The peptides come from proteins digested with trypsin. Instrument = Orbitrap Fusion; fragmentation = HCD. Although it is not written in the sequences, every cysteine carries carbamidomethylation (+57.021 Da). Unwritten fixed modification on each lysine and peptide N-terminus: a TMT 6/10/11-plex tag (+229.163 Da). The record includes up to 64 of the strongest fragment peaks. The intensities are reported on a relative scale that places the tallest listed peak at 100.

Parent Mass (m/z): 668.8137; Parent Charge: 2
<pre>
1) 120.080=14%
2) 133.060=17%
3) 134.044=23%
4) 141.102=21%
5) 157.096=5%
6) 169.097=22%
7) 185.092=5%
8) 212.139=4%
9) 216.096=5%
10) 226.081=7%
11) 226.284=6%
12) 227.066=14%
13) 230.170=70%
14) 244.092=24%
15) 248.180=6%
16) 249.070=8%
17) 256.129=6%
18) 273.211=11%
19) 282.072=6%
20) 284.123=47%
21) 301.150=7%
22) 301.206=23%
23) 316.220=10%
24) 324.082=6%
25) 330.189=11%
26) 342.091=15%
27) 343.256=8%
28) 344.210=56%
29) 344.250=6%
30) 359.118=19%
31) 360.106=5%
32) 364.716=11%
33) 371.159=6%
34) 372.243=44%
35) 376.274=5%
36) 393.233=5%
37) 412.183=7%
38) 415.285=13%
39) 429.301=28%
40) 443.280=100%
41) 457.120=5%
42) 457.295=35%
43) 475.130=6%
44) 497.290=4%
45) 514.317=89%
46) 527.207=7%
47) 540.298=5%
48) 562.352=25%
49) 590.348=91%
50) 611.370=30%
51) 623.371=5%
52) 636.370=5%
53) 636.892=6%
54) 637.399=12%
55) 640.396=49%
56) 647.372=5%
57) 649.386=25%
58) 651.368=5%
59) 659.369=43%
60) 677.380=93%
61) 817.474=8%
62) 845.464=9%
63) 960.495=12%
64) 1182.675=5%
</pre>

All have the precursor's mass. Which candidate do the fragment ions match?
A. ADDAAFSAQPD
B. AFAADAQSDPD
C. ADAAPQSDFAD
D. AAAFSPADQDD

Best fit: D
Matched b and y ions stand at 2 for A, 3 for B, 2 for C and 9 for D.

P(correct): 99%
What each peak is:
134.044: y1
249.070: y2
301.206: b1
372.243: b2
443.280: b3
590.348: b4
677.380: b5
845.464: b7
960.495: b8
359.118: y3-H2O
360.106: y3-NH3
475.130: y4-NH3
659.369: b5-H2O
273.211: a1
344.250: a2
415.285: a3
562.352: a4
649.386: a5
817.474: a7
141.102: int PA-CO
157.096: int SP-CO
169.097: int PA
185.092: int SP
216.096: int DQ-CO
244.092: int DQ
256.129: int SPA
284.123: int PAD
412.183: int PADQ
527.207: int PADQD
120.080: imm F
230.170: whole tag